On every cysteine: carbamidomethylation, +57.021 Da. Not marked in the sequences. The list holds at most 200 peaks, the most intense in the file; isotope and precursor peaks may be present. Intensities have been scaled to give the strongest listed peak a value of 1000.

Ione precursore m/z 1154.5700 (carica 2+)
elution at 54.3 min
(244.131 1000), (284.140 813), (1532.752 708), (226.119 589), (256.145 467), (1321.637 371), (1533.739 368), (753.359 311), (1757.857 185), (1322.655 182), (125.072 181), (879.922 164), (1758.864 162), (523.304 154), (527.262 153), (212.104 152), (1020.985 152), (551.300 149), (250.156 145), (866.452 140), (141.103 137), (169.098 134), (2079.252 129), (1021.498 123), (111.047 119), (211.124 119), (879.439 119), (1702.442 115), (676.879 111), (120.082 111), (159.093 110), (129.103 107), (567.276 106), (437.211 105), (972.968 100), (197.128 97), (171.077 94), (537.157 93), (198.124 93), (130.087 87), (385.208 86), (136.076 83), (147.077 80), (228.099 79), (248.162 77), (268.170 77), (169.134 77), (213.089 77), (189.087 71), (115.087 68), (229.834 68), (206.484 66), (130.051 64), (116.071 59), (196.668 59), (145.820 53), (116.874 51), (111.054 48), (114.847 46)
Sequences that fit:
1. APVPWPQPNPATADIWGDFTK (0.90)
Calculated monoisotopic mass: 2307.1324 Da | Precursor error: -3.0 ppm | Bond coverage: 9 of 20 | Precursor neutral mass: 2307.125 Da
Peak labels: 248.162 y2; 567.276 y5; 753.359 y6; 866.452 y7; 1321.637 y12; 1532.752 y14; 1757.857 y16; 879.439 y16^2; 1020.985 y18^2; 169.098 b2; 268.170 b3; 551.300 b5; 129.103 y1-H2O; 130.087 y1-NH3; 250.156 b3-H2O; 141.103 a2; 523.304 a5; 226.119 internal ATA-H2O; 244.131 internal ATA; 120.082 imm(F); 159.093 imm(W); 1758.864 y16 M+1

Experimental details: The sample was obtained from Homo sapiens. Fragmentation | HCD.